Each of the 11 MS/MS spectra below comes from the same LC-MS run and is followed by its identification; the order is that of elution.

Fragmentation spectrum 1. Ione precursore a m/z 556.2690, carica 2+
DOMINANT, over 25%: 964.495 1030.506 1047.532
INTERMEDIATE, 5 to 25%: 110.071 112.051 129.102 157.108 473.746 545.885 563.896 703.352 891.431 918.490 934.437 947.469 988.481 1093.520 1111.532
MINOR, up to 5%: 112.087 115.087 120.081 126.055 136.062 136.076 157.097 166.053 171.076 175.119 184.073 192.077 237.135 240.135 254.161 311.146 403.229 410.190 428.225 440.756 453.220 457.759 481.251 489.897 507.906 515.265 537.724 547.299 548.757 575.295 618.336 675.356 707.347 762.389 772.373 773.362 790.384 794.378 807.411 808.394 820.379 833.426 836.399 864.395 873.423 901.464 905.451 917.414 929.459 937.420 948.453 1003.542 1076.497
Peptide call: RPSSFQSRM[+15.9949]
Chance of being right: 0.90
Bonds covered: 6 of 8
Source protein: Opioid growth factor receptor (OGFR, Q9NZT2)
Taxon: Homo sapiens
Neutral mass: 1110.523 Da
Peak annotations:
1111.532	precursor
891.431	y8-CH4SO
703.352	b6
473.746	b8^2
790.384	b7
112.087	R-NH3 immonium
575.295	b5
794.378	y7-CH4SO
762.389	a7
547.299	a5
929.459	b8-NH3
675.356	a6
166.053	y1
707.347	y6-CH4SO
120.081	F immonium
237.135	b2-NH3
254.161	b2
937.420	y8-H2O
772.373	b7-H2O
773.362	b7-NH3
428.225	b4

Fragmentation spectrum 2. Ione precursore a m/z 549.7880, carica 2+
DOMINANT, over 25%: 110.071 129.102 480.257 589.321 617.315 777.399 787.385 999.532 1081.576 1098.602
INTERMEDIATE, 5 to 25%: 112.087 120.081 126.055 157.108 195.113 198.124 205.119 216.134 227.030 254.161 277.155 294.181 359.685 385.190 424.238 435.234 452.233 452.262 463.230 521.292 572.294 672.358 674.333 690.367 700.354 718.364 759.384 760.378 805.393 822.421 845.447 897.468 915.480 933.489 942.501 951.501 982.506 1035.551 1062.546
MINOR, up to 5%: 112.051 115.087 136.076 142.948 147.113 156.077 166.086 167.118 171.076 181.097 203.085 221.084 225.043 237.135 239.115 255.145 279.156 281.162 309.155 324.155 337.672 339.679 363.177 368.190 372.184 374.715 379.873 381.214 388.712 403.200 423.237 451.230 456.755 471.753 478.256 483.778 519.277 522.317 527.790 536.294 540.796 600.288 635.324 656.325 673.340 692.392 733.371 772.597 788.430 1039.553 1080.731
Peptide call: RPPEHTSKF
Chance of being right: 0.99
Bonds covered: 6 of 8
Source protein: Importin subunit beta-1 (KPNB1, Q14974)
Taxon: Homo sapiens
Neutral mass: 1097.561 Da
Peak annotations:
617.315	b5
480.257	b4
589.321	a5
110.071	H immonium
787.385	b7-H2O
777.399	a7
700.354	b6-H2O
254.161	b2
933.489	b8
690.367	a6
805.393	b7
294.181	y2
915.480	b8-H2O
718.364	b6
452.262	a4
120.081	F immonium
112.087	R-NH3 immonium
463.230	b4-NH3
359.685	b6^2
277.155	y2-NH3
381.214	y3
237.135	b2-NH3
166.086	y1
403.200	b7^2
600.288	b5-NH3
324.155	internal PPE
Likely also present: RPGPQRTTSV/2 at m/z 549.80, with y2 205.119, b5 536.294, b6 692.392, y7 788.430, y8 845.447, y9 942.501

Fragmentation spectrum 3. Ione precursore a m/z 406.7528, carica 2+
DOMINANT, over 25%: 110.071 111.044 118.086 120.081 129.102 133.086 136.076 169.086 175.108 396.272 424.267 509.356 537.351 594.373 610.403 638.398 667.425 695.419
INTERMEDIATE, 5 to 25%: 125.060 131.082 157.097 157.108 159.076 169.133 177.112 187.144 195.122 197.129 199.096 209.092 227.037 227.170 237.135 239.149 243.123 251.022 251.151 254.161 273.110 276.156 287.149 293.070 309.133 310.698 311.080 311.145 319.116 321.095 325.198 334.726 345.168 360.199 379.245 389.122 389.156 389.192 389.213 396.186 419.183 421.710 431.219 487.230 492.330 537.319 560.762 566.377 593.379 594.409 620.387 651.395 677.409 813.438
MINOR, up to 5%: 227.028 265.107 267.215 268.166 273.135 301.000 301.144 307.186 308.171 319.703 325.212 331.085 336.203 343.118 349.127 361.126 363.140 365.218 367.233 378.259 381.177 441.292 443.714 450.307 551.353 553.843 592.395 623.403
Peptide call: RPAVLTGV
Chance of being right: 0.99
Bonds covered: 6 of 7
Source protein: DENN domain-containing protein 4C (DENND4C, Q5VZ89)
Taxon: Homo sapiens
Neutral mass: 811.491 Da
Peak annotations:
424.267	b4
509.356	a5
537.351	b5
175.108	y2
610.403	a6
118.086	y1
396.272	a4
695.419	b7
667.425	a7
638.398	b6
325.198	b3
157.097	y2-H2O
310.698	b6-H2O^2
620.387	b6-H2O
237.135	b2-NH3
276.156	y3
254.161	b2
677.409	b7-H2O
319.703	b6^2
308.171	b3-NH3
268.166	internal PAV
307.186	b3-H2O

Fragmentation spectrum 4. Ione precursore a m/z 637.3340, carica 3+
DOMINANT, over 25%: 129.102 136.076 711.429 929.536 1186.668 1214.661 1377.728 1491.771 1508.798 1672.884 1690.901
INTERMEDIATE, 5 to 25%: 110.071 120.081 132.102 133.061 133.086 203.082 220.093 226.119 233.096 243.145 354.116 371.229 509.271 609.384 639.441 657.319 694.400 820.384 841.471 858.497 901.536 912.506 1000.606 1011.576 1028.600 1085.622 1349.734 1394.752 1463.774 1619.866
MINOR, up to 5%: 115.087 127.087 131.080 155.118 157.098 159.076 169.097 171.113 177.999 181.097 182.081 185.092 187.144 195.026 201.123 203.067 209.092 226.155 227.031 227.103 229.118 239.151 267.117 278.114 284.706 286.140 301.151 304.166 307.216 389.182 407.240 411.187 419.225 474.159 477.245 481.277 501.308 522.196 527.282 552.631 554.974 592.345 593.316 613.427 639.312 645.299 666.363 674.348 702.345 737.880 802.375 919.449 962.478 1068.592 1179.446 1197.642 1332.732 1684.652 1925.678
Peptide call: VRRALDFAVGEYNKASN
Chance of being right: 0.99
Bonds covered: 11 of 16
Source protein: Cystatin-C (CST3, P01034)
Taxon: Homo sapiens
Neutral mass: 1908.980 Da
Peak annotations:
1214.661	b11
711.429	b6
1491.771	b13
129.102	internal VG-CO
1186.668	a11
136.076	Y immonium
1672.884	b15-H2O
1690.901	b15
929.536	b8
1377.728	b12
1085.622	b10
1619.866	b14
120.081	b2-NH3^2
1349.734	a12
858.497	b7
912.506	b8-NH3
1463.774	a13
694.400	b6-NH3
901.536	a8
133.061	y1
1028.600	b9
1000.606	a9
243.145	internal NK
220.093	y2
841.471	b7-NH3
1011.576	b9-NH3
157.098	internal VG
203.067	y2-NH3
278.114	internal YN
1197.642	b11-NH3
171.113	internal AV
131.080	internal AS-CO
1068.592	b10-NH3
201.123	internal LD-CO
159.076	internal AS
419.225	y4
477.245	internal YNKA
239.151	b2-NH3
229.118	internal LD
737.880	b13-NH3^2
286.140	internal VGE

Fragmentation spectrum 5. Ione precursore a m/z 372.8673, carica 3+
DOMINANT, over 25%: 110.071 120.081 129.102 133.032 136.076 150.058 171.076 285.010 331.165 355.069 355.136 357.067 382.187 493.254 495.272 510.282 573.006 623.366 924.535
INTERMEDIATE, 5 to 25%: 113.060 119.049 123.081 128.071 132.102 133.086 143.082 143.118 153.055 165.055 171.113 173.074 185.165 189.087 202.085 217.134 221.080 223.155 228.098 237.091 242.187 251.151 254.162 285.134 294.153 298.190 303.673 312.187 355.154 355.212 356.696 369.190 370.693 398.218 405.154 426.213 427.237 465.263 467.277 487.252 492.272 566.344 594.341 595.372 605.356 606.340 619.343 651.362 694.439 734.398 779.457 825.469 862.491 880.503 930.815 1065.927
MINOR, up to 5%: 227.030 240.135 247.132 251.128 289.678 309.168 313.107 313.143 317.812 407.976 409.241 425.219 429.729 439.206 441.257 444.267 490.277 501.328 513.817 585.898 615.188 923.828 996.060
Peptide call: KPFHLVGTSM
Chance of being right: 0.99
Bonds covered: 5 of 9
Source protein: Monoacylglycerol lipase ABHD6 (ABHD6, Q9BV23)
Taxon: Homo sapiens
Neutral mass: 1115.580 Da
Peak annotations:
150.058	y1
510.282	b4
120.081	F immonium
110.071	H immonium
623.366	b5
495.272	internal PFHL
382.187	internal PFH
493.254	b4-NH3
355.212	b3-H2O
492.272	b4-H2O
398.218	internal FHL
779.457	b7
880.503	b8
312.187	b5^2
651.362	internal PFHLVG
594.341	internal PFHLV
237.091	y2
606.340	b5-NH3
605.356	b5-H2O
595.372	a5
862.491	b8-H2O
303.673	b5-NH3^2
247.132	b4-NH3^2

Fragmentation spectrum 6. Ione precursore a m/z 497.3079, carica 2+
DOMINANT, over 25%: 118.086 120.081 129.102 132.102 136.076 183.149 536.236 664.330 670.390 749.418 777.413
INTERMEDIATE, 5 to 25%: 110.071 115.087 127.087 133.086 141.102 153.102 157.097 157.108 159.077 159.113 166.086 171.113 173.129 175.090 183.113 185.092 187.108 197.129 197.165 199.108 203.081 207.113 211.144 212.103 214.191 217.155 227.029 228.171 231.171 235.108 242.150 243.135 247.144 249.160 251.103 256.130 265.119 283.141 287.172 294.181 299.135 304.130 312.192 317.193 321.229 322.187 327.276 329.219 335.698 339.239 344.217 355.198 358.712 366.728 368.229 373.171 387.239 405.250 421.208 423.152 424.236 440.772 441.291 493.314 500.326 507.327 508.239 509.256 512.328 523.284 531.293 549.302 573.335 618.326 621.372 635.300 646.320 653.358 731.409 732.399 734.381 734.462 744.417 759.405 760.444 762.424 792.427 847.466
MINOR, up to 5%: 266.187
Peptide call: KPIPANLQL
Chance of being right: 0.90
Bonds covered: 5 of 8
Source protein: Secreted frizzled-related protein 2 (SFRP2, Q96HF1)
Taxon: Homo sapiens
Neutral mass: 992.601 Da
Peak annotations:
132.102	y1
621.372	b6
339.239	b3
321.229	b3-H2O
243.135	y2-NH3
242.150	y2-H2O
507.327	b5
734.462	b7

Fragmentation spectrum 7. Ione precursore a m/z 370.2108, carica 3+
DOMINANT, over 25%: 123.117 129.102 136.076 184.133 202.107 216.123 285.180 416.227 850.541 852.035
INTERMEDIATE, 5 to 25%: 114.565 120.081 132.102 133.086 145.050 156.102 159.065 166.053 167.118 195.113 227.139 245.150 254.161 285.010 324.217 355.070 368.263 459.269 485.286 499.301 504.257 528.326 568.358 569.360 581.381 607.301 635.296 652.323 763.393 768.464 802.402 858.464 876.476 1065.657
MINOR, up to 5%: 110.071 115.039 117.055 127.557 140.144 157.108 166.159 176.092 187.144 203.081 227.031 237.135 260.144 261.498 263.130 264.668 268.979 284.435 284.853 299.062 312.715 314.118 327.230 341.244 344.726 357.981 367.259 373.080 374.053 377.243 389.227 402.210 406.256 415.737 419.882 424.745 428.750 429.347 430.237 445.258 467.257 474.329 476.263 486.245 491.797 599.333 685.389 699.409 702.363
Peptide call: RPYSMKLTI
Chance of being right: 0.90
Bonds covered: 6 of 8
Source protein: Protein transport protein Sec24D (SEC24D, O94855)
Taxon: Homo sapiens
Neutral mass: 1107.611 Da
Peak annotations:
136.076	Y immonium
254.161	b2
132.102	y1
858.464	b7-H2O
763.393	b6
635.296	b5
607.301	a5
876.476	b7
504.257	b4
237.135	b2-NH3
486.245	b4-H2O
476.263	a4
474.329	y4
389.227	a3

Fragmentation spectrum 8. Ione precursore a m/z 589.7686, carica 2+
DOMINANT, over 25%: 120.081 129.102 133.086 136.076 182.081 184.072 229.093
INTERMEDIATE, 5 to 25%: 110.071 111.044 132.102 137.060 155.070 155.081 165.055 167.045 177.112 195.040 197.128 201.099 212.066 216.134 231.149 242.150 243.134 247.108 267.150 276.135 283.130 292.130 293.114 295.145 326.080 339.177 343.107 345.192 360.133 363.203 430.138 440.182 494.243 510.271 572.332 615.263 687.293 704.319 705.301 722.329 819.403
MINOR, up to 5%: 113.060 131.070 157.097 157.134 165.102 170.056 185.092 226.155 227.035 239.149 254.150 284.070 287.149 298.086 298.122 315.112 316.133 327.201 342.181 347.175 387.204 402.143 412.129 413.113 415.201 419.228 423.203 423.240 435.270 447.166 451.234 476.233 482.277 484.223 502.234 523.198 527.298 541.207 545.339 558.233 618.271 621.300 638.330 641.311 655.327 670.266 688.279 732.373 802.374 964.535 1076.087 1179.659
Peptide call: NNMSKFFQY
Chance of being right: 0.99
Bonds covered: 5 of 8
Source protein: Cilia- and flagella-associated protein 68 (CFAP68, Q9H5F2)
Taxon: Homo sapiens
Neutral mass: 1177.523 Da
Peak annotations:
120.081	F immonium
136.076	Y immonium
229.093	b2
182.081	y1
212.066	b2-NH3
293.114	y2-NH3
292.130	y2-H2O
494.243	internal MSKF
363.203	internal SKF
360.133	b3
705.301	b6-NH3
201.099	a2
510.271	internal SKFF
430.138	b4-NH3
440.182	y3-NH3
345.192	internal SKF-H2O
722.329	b6
819.403	y6
704.319	b6-H2O
343.107	b3-NH3
423.203	internal FFQ
347.175	internal MSK
802.374	y6-NH3
732.373	y5
558.233	b5-NH3
447.166	b4
423.240	internal KFF

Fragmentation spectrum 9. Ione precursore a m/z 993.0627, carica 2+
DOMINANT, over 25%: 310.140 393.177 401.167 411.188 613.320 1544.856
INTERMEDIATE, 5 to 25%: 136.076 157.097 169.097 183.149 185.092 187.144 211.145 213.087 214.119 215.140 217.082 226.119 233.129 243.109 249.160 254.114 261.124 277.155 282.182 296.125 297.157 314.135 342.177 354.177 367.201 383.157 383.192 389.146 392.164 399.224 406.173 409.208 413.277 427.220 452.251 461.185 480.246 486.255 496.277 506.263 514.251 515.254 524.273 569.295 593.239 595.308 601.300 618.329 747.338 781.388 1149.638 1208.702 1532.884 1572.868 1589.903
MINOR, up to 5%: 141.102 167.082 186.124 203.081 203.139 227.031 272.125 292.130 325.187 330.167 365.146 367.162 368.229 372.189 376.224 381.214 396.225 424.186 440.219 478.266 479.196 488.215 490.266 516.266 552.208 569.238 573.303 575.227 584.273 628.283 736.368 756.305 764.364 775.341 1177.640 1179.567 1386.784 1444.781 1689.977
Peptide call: GAPAVGPVQPRTPSVSAPLAL
Chance of being right: 0.90
Bonds covered: 7 of 20
Source protein: LIM domain-containing protein 1 (LIMD1, Q9UGP4)
Taxon: Homo sapiens
Neutral mass: 1984.111 Da
Peak annotations:
1589.903	y16
297.157	b4
1208.702	y12
413.277	y4
1532.884	y15
226.119	b3
203.139	y2
396.225	b5
368.229	a5

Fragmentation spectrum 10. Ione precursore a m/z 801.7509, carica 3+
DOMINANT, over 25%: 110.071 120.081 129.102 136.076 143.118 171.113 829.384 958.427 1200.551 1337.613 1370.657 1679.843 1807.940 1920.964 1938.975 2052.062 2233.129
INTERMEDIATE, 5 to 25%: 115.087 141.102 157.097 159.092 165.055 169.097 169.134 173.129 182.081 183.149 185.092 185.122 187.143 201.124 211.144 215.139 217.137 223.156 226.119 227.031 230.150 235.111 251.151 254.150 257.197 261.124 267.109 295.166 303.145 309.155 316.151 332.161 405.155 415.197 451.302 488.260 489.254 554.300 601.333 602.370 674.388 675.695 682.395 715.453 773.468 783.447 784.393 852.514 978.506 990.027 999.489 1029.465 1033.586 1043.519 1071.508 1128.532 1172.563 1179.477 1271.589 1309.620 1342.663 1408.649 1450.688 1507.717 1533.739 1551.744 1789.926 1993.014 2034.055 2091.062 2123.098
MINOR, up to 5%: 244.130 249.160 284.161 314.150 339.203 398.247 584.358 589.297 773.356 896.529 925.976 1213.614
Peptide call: VAPSFRPEDELEHLTKKMLY
Chance of being right: 0.99
Bonds covered: 10 of 19
Source protein: Lipoma-preferred partner (LPP, Q93052)
Taxon: Homo sapiens
Neutral mass: 2402.231 Da
Peak annotations:
110.071	H immonium
1370.657	b12
143.118	a2
136.076	Y immonium
2233.129	y18
120.081	F immonium
171.113	b2
1507.717	b13
1128.532	b10
1342.663	a12
999.489	b9
182.081	y1
2091.062	b18-H2O
295.166	y2
1033.586	y8
783.447	y6
488.260	internal PSFR
332.161	internal PSF
682.395	y5
554.300	y4
896.529	y7
314.150	internal PSF-H2O

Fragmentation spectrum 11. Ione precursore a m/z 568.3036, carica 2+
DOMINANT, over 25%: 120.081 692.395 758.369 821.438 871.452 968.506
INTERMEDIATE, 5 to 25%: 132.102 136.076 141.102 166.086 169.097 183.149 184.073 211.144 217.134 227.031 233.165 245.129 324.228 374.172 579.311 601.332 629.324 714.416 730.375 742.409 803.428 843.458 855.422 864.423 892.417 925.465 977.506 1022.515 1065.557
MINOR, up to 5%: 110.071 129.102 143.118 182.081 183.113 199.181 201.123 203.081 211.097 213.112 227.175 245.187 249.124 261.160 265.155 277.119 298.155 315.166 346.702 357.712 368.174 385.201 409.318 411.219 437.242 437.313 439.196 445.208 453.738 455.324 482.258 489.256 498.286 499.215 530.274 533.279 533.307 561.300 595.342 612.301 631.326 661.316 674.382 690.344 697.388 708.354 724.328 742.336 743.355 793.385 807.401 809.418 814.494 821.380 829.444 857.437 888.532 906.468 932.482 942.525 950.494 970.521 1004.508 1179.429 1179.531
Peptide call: LPMRMLEVF
Chance of being right: 0.99
Bonds covered: 7 of 8
Source protein: Ubiquitin-protein ligase E3C (UBE3C, Q15386)
Taxon: Homo sapiens
Neutral mass: 1134.593 Da
Peak annotations:
120.081	F immonium
871.452	b7
758.369	internal PMRMLE
843.458	a7
166.086	y1
211.144	b2
1022.515	y8
601.332	a5
183.149	a2
925.465	y7
629.324	b5
714.416	a6
374.172	internal MLE
742.409	b6
942.525	a8
498.286	b4
265.155	y2
970.521	b8
1004.508	y8-H2O
315.166	b5^2
612.301	b5-NH3
530.274	internal RMLE
385.201	internal PMR

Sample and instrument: The sample was taken from Homo sapiens. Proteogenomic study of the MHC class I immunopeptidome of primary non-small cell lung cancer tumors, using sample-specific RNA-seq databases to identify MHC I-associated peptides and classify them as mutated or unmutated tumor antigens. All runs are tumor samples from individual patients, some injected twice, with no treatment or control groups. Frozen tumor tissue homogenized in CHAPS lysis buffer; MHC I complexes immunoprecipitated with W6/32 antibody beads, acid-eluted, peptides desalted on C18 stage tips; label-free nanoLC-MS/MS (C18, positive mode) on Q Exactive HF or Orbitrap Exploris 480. No protease was added before measurement.